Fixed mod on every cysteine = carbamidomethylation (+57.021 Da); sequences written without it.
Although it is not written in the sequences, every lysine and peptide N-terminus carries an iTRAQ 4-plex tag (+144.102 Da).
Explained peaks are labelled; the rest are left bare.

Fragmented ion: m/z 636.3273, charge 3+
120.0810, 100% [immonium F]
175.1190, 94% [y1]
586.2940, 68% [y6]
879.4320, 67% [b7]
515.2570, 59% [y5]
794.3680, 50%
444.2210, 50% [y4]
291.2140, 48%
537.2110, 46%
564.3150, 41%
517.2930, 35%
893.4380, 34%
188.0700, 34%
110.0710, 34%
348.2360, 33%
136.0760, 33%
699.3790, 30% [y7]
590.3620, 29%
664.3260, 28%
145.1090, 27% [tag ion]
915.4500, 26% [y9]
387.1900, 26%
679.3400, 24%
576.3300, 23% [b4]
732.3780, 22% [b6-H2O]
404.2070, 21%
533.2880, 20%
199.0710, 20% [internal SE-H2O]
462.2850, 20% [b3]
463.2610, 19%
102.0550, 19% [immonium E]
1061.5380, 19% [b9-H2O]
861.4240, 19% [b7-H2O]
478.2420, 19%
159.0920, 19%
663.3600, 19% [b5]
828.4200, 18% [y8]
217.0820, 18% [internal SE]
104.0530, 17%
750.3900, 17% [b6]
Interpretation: GFLNSSELSELAAGPDR 0.99
PTMs: only the fixed ones
Precursor mass error: +2.4 ppm
Cleavages seen: 12 of 16
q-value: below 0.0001
From protein: Elongation factor Ts, mitochondrial (Tsfm, Q9CZR8)
Location: 161-177

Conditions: The material is from Mus musculus. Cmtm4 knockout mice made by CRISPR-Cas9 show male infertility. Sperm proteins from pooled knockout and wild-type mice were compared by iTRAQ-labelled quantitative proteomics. Experimental condition: material: sperm; itraq mix: Cmtm4 knockout and wild type. Digestion: trypsin. Analysis was carried out on Q Exactive.